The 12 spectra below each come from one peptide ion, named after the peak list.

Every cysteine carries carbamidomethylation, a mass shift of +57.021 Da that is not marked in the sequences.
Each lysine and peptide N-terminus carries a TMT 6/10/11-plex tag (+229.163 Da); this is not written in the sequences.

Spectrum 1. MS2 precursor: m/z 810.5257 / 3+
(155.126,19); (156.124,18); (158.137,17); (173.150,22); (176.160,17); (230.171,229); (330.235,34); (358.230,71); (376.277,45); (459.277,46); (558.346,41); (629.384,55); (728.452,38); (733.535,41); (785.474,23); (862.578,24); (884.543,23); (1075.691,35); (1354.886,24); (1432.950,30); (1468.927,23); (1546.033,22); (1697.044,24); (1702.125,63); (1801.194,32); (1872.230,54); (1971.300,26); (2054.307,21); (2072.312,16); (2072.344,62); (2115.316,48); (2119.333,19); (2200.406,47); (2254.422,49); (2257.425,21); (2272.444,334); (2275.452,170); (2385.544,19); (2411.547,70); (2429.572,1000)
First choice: QTVAVGVIKNVEKK 99%
Modifications: only the fixed ones | Elemental formula: C99[13C]16H201N23[15N]4O28 | Precursor error: +0.0 ppm | Share of listed intensity explained: 70% | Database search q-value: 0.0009 | From protein: Elongation factor 1-alpha 2 (EEF1A2, Q05639) | Organism: Homo sapiens | Order taken from the database: none
Marked peaks: 2429.57: precursor, 230.17: whole tag, 358.23: b1, 1702.13: y9, 2072.34: y13, 629.38: b4, 1872.23: y11, 459.28: b2, 376.28: y1, 558.35: b3, 733.54: y2, 728.45: b5, 1075.69: y5, 330.24: a1, 1801.19: y10, 1432.95: y6, 1971.30: y12, 1697.04: b12, 1354.89: b9, 862.58: y3, 884.54: b7, 1468.93: b10, 785.47: b6, 1546.03: y7, 2054.31: b13

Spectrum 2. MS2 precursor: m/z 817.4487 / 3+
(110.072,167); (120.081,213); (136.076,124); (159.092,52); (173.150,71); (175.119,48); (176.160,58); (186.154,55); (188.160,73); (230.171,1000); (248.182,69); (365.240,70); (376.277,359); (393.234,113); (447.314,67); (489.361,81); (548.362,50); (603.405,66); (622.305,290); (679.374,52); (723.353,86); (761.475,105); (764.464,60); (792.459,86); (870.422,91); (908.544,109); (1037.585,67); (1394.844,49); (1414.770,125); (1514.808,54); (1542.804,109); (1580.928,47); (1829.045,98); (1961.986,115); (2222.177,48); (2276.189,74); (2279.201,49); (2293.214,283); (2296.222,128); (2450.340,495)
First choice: YNDTFWKEFGTNIK 99%
Modifications: only the fixed ones | Elemental formula: C107[13C]12H175N22[15N]3O30 | Precursor error: -0.3 ppm | Share of listed intensity explained: 72% | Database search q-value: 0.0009 | Order taken from the database: N2-D3, G10-T11
Marked peaks: 230.17: whole tag, 2450.34: precursor, 376.28: y1, 622.31: b3, 120.08: Imm-F, 136.08: Imm-Y, 1961.99: b12, 393.23: b1, 908.54: y6, 1542.80: b8, 761.48: y5, 1829.05: y11, 870.42: b5, 792.46: int TFWK, 723.35: b4, 489.36: y2, 365.24: a1, 1037.59: y7, 603.41: y3, 1514.81: a8, 159.09: Imm-W, 1394.84: y8, 1580.93: y9

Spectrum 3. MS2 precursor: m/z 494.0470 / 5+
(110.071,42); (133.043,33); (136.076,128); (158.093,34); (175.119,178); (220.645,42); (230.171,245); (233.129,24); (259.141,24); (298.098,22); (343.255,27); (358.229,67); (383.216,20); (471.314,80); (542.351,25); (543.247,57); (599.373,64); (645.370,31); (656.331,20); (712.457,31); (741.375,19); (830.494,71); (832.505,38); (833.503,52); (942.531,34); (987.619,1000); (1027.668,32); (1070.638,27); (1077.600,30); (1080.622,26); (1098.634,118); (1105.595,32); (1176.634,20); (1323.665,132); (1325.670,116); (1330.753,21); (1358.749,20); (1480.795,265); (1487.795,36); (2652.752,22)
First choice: THSGEKPYECYICHAR 99%
Modifications: only the fixed ones | Elemental formula: C101[13C]8H166N28[15N]2O31S2 | Precursor error: +0.0 ppm | Share of listed intensity explained: 31% | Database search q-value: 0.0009 | From protein: Transcriptional repressor CTCF (CTCF, P49711) | Organism: Homo sapiens | Order taken from the database: T1-E5, P7-Y8, C10-Y11, H14-A15
Marked peaks: 230.17: whole tag, 175.12: y1, 136.08: Imm-Y, 1098.63: b6, 543.25: y4, 110.07: Imm-H, 1487.80: b9, 158.09: y1-NH3, 133.04: Imm-C(cam), 1070.64: a6, 1080.62: b6-H2O, 1330.75: a8, 656.33: y5, 1358.75: b8, 383.22: y3, 741.38: b5

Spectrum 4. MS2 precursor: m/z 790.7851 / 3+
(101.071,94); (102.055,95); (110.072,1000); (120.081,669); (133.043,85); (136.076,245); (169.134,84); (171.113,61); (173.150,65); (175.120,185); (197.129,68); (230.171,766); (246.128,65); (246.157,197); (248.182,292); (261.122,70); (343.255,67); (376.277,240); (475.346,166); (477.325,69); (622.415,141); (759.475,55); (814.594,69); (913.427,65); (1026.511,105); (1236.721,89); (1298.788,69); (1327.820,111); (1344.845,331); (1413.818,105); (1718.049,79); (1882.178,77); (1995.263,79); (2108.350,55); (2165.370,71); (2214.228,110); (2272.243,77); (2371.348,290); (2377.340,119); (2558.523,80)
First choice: KLRPLYDIPYMFEAR 90%
Modifications: only the fixed ones | Elemental formula: C106[13C]8H178N24[15N]2O26S | Precursor error: -0.0 ppm | Share of listed intensity explained: 42% | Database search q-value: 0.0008 | From protein: Staphylococcal nuclease domain-containing protein 1 (SND1, Q7KZF4) | Organism: Homo sapiens | Order taken from the database: K1-D7, P9-Y10, M11-E13
Marked peaks: 230.17: whole tag, 120.08: Imm-F, 1344.85: b7, 136.08: Imm-Y, 246.16: y2, 175.12: y1, 1327.82: b7-NH3, 1026.51: y8, 102.06: Imm-E, 1718.05: b10, 913.43: y7

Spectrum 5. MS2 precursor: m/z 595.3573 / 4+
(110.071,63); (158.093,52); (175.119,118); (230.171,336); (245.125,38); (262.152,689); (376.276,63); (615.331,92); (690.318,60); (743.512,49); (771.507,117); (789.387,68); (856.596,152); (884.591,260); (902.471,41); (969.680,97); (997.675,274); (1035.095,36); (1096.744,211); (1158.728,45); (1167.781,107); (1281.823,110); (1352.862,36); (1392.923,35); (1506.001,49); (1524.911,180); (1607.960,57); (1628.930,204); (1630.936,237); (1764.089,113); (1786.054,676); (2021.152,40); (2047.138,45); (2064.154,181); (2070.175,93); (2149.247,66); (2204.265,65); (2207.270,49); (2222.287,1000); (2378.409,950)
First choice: GNVDEELSKKSQK 90%
Modifications: only the fixed ones | Elemental formula: C92[13C]16H184N22[15N]4O32 | Precursor error: +0.5 ppm | Share of listed intensity explained: 23% | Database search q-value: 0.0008 | From protein: Protein phosphatase inhibitor 2 (PPP1R2, P41236) | Organism: Homo sapiens | Order taken from the database: G1-D4, S8-Q12
Marked peaks: 2378.41: precursor, 230.17: whole tag, 1764.09: y9, 615.33: b4, 376.28: y1, 1506.00: y7, 1392.92: y6

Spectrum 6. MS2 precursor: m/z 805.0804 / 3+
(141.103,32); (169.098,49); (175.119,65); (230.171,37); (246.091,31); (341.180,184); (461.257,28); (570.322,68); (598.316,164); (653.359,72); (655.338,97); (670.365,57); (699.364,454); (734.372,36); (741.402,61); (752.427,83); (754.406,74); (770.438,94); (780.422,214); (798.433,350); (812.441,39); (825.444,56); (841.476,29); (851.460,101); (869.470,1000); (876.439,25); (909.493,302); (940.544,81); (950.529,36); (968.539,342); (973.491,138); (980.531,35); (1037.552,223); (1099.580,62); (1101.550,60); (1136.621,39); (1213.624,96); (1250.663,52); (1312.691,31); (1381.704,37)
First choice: SGSHTVAVMNVGAPAAGM[Oxidation]NAAVR 99%
Modifications: oxidation on M18 | Elemental formula: C97[13C]4H170N31[15N]O32S2 | Precursor error: -0.5 ppm | Share of listed intensity explained: 92% | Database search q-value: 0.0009 | From protein: ATP-dependent 6-phosphofructokinase, muscle type (PFKM, P08237) | Organism: Homo sapiens | Order taken from the database: S1-S3, G12-A13, A15-V22
Marked peaks: 869.47: b7, 699.36: b5, 798.43: b6, 968.54: b8, 909.49: y10-CH4SO, 1037.55: y12-CH4SO, 780.42: b6-H2O, 341.18: b5-H2O^2, 598.32: b4, 973.49: y10, 851.46: b7-H2O, 1213.62: b10, 770.44: a6, 940.54: a8, 570.32: a4, 175.12: y1, 1099.58: b9, 741.40: y8-CH4SO, 1101.55: y12, 670.37: y7-CH4SO, 1250.66: y14-CH4SO, 169.10: int AP, 1136.62: y13-CH4SO, 812.44: y9-CH4SO, 1381.70: y15-CH4SO, 230.17: whole tag, 950.53: b8-H2O, 980.53: y11-CH4SO, 141.10: int AP-CO, 246.09: int MN, 1312.69: b11, 841.48: a7, 461.26: b3, 876.44: y9

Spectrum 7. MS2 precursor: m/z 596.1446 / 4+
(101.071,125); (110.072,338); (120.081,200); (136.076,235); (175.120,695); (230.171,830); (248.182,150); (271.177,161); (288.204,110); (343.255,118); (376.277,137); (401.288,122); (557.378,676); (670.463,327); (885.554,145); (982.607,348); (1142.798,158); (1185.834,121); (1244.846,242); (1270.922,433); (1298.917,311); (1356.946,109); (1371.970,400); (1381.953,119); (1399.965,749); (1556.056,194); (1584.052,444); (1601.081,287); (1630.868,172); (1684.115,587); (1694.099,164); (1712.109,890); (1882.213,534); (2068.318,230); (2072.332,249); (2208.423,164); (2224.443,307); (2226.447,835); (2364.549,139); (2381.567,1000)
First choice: LAKKGLTPSQIGVILR 99%
Modifications: only the fixed ones | Elemental formula: C101[13C]12H200N25[15N]3O26 | Precursor error: -0.4 ppm | Share of listed intensity explained: 71% | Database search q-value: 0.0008 | From protein: Small ribosomal subunit protein uS15 (RPS13, P62277) | Organism: Homo sapiens | Order taken from the database: A2-G5
Marked peaks: 2381.57: precursor, 1712.11: b10, 230.17: whole tag, 1399.97: b7, 175.12: y1, 557.38: y5, 1684.12: a10, 1882.21: b12, 1584.05: b9, 1270.92: a6, 1371.97: a7, 982.61: y9, 670.46: y6, 1298.92: b6, 1556.06: a9, 1694.10: b10-H2O, 271.18: y2-NH3, 885.55: y8, 101.07: Imm-Q, 401.29: y3, 1185.83: b5, 1381.95: b7-H2O, 343.26: b1, 288.20: y2

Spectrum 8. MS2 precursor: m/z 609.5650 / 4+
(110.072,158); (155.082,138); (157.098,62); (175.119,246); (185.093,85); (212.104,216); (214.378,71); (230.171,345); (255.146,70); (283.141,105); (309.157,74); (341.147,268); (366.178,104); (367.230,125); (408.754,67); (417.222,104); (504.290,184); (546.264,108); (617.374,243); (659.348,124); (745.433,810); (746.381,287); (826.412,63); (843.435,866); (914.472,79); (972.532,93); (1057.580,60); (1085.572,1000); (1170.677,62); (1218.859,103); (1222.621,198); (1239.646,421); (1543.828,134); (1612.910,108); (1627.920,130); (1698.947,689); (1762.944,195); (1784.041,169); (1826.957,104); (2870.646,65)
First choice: HHLQPENPGPGGAAPSLEQNR 99%
Modifications: only the fixed ones | Elemental formula: C101[13C]4H164N33[15N]O33 | Precursor error: +0.2 ppm | Share of listed intensity explained: 76% | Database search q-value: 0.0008 | From protein: Ribosomal RNA processing protein 1 homolog B (RRP1B, Q14684) | Organism: Homo sapiens | Order taken from the database: P5-N7, P8-G9, P10-A13, Q19-N20
Marked peaks: 1085.57: b7, 843.44: y7, 745.43: b4, 1239.65: b9, 230.17: whole tag, 746.38: y6, 341.15: int PEN, 175.12: y1, 617.37: b3, 212.10: int NP, 1222.62: b9-NH3, 504.29: b2, 110.07: Imm-H, 155.08: int PG, 367.23: b1, 659.35: y5, 546.26: y4, 283.14: int PGGA, 417.22: y3, 366.18: int NPGP, 185.09: int PS, 914.47: y8, 309.16: int PGPG, 826.41: y7-NH3, 157.10: int PS-CO, 1057.58: a7

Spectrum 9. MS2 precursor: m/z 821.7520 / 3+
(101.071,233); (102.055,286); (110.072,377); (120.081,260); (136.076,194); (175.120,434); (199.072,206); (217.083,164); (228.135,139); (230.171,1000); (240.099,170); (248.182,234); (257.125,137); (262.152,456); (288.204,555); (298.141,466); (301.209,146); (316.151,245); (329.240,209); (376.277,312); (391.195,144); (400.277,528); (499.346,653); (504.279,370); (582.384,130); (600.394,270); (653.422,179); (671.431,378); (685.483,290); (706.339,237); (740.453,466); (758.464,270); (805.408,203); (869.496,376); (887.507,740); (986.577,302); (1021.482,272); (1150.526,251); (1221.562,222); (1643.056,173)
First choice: VAVTASEVQQAESEVSDIESR 99%
Modifications: only the fixed ones | Elemental formula: C99[13C]4H172N27[15N]O41 | Precursor error: +0.1 ppm | Share of listed intensity explained: 79% | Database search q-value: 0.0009 | From protein: Melanophilin (MLPH, Q9BV36) | Organism: Homo sapiens | Order taken from the database: S13-E14, S16-D17
Marked peaks: 230.17: whole tag, 887.51: b7, 499.35: b3, 400.28: b2, 298.14: int SEV-H2O, 740.45: b6-H2O, 262.15: y2, 175.12: y1, 671.43: b5, 869.50: b7-H2O, 504.28: y4, 986.58: b8, 102.06: Imm-E, 1021.48: y9, 600.39: b4, 758.46: b6, 1150.53: y10, 316.15: int SEV, 706.34: y6, 101.07: Imm-Q, 1221.56: y11, 329.24: b1, 199.07: int SE-H2O, 805.41: y7, 653.42: b5-H2O, 217.08: int SE, 391.20: y3, 228.14: int VQ, 257.13: int QQ, 582.38: b4-H2O

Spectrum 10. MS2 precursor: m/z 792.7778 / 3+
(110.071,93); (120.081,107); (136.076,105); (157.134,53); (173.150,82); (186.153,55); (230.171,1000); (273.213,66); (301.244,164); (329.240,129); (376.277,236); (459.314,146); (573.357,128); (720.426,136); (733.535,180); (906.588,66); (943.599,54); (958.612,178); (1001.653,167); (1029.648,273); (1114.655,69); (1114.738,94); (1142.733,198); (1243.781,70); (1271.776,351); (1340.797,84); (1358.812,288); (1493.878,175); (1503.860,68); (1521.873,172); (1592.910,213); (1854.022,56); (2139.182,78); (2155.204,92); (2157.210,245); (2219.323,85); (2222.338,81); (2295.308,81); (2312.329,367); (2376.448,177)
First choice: VSAKNALESYAFNM[Oxidation]K 99%
Modifications: oxidation on M14 | Elemental formula: C98[13C]12H177N22[15N]3O30S | Precursor error: -0.5 ppm | Share of listed intensity explained: 70% | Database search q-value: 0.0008 | From protein: Heat shock 70 kDa protein 1A (HSPA1A, P0DMV8) | Organism: Homo sapiens | Order taken from the database: S2-N5, F12-N13
Marked peaks: 230.17: whole tag, 1271.78: b8, 1358.81: b9, 1029.65: b6, 376.28: y1, 1592.91: b11, 1142.73: b7, 958.61: b5, 1493.88: a10, 1521.87: b10, 1001.65: a6, 301.24: a1, 459.31: a3, 720.43: y4-CH4SO, 329.24: b1, 573.36: y3-CH4SO, 120.08: Imm-F, 136.08: Imm-Y, 1114.74: a7, 1340.80: b9-H2O, 1243.78: a8, 1503.86: b10-H2O, 1854.02: b13

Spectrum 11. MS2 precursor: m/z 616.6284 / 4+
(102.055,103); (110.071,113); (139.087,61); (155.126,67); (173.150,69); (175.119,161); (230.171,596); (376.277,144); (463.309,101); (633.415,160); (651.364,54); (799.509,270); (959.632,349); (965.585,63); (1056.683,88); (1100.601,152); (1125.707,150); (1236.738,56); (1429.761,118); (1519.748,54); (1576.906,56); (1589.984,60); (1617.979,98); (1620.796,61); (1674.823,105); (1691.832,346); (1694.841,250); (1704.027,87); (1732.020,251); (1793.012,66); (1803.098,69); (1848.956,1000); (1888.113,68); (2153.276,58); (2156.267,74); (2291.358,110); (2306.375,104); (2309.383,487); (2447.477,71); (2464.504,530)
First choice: IMEKKYHNVGLSK 90%
Modifications: only the fixed ones | Elemental formula: C101[13C]16H195N23[15N]4O27S | Precursor error: -0.4 ppm | Share of listed intensity explained: 26% | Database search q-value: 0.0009 | From protein: Heterogeneous nuclear ribonucleoprotein D0 (HNRNPD, Q14103) | Organism: Homo sapiens | Order taken from the database: I1-H7
Marked peaks: 230.17: whole tag, 1732.02: b8, 633.42: y4, 376.28: y1, 110.07: Imm-H, 102.06: Imm-E, 463.31: y2, 1617.98: b7, 1704.03: a8, 1888.11: b10, 1589.98: a7

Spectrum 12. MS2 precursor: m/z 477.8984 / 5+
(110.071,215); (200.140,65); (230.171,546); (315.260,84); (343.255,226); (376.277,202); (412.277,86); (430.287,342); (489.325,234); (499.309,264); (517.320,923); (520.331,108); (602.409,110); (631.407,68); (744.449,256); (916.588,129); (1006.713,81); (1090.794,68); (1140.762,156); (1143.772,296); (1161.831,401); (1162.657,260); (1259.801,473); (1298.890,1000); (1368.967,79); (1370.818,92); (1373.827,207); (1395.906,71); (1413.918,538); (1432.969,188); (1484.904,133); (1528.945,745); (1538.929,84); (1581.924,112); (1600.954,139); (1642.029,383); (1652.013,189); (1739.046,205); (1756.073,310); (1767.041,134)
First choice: LSSLNLDDHAKKK 99%
Modifications: only the fixed ones | Elemental formula: C95[13C]16H189N23[15N]4O29 | Precursor error: -0.3 ppm | Share of listed intensity explained: 70% | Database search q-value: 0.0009 | From protein: Small ribosomal subunit protein mS35 (MRPS35, P82673) | Organism: Homo sapiens | Order taken from the database: none
Marked peaks: 1298.89: y5, 517.32: b3, 1528.95: y7, 230.17: whole tag, 1413.92: y6, 1161.83: y4, 1642.03: y8, 430.29: b2, 1756.07: y9, 499.31: b3-H2O, 744.45: b5, 489.33: a3, 343.26: b1, 110.07: Imm-H, 1739.05: y9-NH3, 376.28: y1, 412.28: b2-H2O, 315.26: a1, 1395.91: y6-H2O, 1090.79: y3

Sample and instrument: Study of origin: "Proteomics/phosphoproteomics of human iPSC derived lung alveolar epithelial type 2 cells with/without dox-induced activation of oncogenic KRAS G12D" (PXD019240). Source organism: Homo sapiens. Protease: trypsin. Data were collected on Q Exactive HF-X. Peaks come from MaxQuant's processed lists, in which most multiply charged fragments are given as 1+.